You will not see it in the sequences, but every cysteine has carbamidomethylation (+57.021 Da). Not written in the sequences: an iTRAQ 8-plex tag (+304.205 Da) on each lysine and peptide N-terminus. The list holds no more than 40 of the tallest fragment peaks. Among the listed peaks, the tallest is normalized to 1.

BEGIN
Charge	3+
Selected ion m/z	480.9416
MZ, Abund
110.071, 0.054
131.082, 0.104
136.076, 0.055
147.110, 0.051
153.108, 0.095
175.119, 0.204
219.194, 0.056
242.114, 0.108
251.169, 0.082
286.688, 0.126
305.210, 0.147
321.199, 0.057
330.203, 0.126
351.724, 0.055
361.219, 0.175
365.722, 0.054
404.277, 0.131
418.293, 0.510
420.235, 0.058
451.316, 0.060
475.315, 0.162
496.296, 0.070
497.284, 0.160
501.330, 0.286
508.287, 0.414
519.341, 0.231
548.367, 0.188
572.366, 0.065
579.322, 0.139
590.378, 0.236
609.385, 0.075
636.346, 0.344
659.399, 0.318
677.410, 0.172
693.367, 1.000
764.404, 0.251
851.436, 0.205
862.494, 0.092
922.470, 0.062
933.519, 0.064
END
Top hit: LTASAGGAFSVR
Estimated confidence: near certain
Monoisotopic mass: 1439.8039 Da | Error: -0.7 ppm | Explained intensity: 72% | Cleavages seen: 10 of 11 | Source protein: Gfo/Idh/MocA-like oxidoreductase N-terminal domain-containing protein (PHATRDRAFT_49287, B7GA38) | Protein positions: 119-130 | Species: Phaeodactylum tricornutum
Peak identities:
* 175.119 = y1
* 361.219 = y3
* 508.287 = y4
* 579.322 = y5
* 636.346 = y6
* 693.367 = y7
* 764.404 = y8
* 851.436 = y9
* 922.470 = y10
* 418.293 = b1
* 519.341 = b2
* 590.378 = b3
* 677.410 = b4
* 862.494 = b7
* 933.519 = b8
* 501.330 = b2-H2O
* 572.366 = b3-H2O
* 659.399 = b4-H2O
* 305.210 = tag ion

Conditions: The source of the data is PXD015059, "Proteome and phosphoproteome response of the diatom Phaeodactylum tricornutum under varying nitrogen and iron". Material from Phaeodactylum tricornutum was analysed. Sample details: material: cells. Protease: trypsin. The instrument used was LTQ Orbitrap Velos.